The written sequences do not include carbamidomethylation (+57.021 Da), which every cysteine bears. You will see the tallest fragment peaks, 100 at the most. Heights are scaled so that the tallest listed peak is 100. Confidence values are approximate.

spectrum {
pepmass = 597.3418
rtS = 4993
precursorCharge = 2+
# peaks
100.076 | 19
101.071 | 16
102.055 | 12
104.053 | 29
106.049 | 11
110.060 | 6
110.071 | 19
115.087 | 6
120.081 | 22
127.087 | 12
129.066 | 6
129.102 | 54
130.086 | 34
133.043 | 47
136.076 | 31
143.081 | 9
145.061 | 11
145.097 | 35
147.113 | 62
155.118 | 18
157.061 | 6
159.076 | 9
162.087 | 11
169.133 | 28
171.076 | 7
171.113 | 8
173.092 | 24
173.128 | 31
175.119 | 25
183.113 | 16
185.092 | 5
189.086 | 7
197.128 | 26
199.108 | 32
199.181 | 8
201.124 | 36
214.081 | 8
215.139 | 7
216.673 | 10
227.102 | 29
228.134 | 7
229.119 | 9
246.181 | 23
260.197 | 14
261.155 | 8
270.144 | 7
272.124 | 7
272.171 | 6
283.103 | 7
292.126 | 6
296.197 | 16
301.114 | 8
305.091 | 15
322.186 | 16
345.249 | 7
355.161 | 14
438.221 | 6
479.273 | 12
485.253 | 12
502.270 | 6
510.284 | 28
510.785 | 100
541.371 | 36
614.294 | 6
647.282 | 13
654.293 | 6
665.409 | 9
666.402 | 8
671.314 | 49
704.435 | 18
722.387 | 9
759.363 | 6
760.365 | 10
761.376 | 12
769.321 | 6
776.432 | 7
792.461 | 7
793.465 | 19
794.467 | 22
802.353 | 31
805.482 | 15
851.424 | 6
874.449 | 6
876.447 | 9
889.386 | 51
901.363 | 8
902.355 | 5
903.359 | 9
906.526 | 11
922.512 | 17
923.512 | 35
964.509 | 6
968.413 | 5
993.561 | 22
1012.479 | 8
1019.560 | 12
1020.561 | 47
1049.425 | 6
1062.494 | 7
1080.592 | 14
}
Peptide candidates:
  LSSTTYPVVVK	almost certain
Calculated mass: 1192.6703 Da | Matched intensity: 25% | Cleavages seen: 9 of 10 | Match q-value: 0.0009 | Specificity: one end was not made by the enzyme | Order not shown by the fragments: P7-V8
Explained peaks: 129.102 (y1-18), 130.086 (y1-17), 136.076 (Y immonium), 147.113 (y1), 173.128 (a2), 183.113 (b2-18), 201.124 (b2), 246.181 (y2), 270.144 (b3-18), 296.197 (internal PVV), 345.249 (y3), 541.371 (y5), 704.435 (y6), 805.482 (y7), 906.526 (y8), 993.561 (y9), 1080.592 (y10)

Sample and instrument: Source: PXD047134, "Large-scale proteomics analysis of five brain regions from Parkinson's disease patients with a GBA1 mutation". The sample material stems from Homo sapiens. Conditions of this sample: material: brain tissue; clinical group: idiopathic Parkinson's disease. The digest was prepared with trypsin. Spectra from Q Exactive HF, fragmentation method HCD.